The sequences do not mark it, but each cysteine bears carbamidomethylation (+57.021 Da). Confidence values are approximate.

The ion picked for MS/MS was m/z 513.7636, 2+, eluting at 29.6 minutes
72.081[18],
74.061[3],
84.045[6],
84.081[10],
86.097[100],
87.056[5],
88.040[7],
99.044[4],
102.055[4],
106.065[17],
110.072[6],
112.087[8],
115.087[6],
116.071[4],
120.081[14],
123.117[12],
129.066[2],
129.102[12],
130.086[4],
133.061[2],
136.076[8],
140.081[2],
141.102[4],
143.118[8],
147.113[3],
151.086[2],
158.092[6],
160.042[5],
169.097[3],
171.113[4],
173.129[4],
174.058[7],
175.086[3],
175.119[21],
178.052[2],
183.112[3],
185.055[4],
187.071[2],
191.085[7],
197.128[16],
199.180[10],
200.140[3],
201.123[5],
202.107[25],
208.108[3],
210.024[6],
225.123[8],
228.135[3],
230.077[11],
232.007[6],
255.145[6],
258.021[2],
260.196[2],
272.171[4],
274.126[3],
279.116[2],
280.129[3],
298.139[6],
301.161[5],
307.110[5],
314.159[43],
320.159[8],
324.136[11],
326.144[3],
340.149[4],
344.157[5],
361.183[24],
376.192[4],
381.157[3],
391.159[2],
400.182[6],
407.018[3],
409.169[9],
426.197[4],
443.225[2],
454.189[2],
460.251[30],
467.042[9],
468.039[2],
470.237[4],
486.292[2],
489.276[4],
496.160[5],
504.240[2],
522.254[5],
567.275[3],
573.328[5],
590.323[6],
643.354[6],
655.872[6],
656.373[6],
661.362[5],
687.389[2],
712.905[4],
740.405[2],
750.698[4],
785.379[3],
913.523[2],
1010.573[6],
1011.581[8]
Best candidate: (pyro)-QLDNIVGER (very strong, 99%)
Modified residues: cyclisation to pyroglutamate on the N-terminus
Molecular formula: C43H71N13O16
Precursor mass error: -1.5 ppm
Bond coverage: 6 of 8
Stretches of unproven order: Q1-L2, G7-E8
Peak labels:
immonium L/I 86.10
y4 460.25
y3 361.18
y1 175.12
immonium V 72.08
a2 197.13
b2 225.12
immonium R-NH3 112.09
immonium D 88.04
y1-NH3 158.09
a1 84.05
y3-NH3 344.16
y5 573.33
immonium N 87.06
immonium E 102.06
b3 340.15
a4 426.20
y7-NH3 785.38
b5 567.28
b4 454.19
y4-NH3 443.23

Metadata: The sample was prepared from Plasmodium falciparum 3D7. Sample details: treatment: Myc-Trap immunoprecipitation; extract: anti-Myc immunoprecipitate eluate. Protease used: trypsin. These are HCD spectra acquired on Q Exactive HF.